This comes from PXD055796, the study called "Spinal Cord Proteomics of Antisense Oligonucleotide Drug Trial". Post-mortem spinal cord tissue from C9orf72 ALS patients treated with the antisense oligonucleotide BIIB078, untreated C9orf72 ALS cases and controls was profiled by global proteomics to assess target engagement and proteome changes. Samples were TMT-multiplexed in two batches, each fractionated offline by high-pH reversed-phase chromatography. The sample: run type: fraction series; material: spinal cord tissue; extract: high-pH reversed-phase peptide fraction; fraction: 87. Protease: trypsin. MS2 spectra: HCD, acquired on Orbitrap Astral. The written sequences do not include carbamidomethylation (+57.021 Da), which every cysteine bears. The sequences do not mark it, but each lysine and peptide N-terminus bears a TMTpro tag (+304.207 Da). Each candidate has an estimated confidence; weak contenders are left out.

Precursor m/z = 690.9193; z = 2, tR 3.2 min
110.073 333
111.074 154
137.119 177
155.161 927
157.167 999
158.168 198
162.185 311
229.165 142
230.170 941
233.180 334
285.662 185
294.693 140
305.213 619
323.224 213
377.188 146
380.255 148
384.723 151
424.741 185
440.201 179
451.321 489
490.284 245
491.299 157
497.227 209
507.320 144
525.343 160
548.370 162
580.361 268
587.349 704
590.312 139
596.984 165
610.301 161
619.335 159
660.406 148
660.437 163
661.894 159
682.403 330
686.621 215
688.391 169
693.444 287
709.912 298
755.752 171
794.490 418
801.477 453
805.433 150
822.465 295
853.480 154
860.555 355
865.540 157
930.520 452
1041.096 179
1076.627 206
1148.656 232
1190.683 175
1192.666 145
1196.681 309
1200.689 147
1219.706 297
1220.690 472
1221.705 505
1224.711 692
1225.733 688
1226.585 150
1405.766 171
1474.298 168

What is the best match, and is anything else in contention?
PNATLEK - 99%

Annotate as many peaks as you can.
305.21 [intact tag]; 451.32 [y1]; 490.28 [y6^2]; 580.36 [y2]; 587.35 [b3]; 682.40 [prec-17^2]; 688.39 [b4]; 693.44 [y3]; 794.49 [y4]; 801.48 [b5]; 865.54 [y5]; 930.52 [b6]

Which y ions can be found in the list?
y1, y2, y3, y4, y5 and y6.

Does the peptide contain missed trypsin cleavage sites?
No site was missed.

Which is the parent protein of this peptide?
Ceramide synthase 4 (CERS4, Q9HA82), residues 80 to 86.

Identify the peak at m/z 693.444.
At m/z 693.444: y3, corresponding to the last 3 residues (LEK), charge 1+.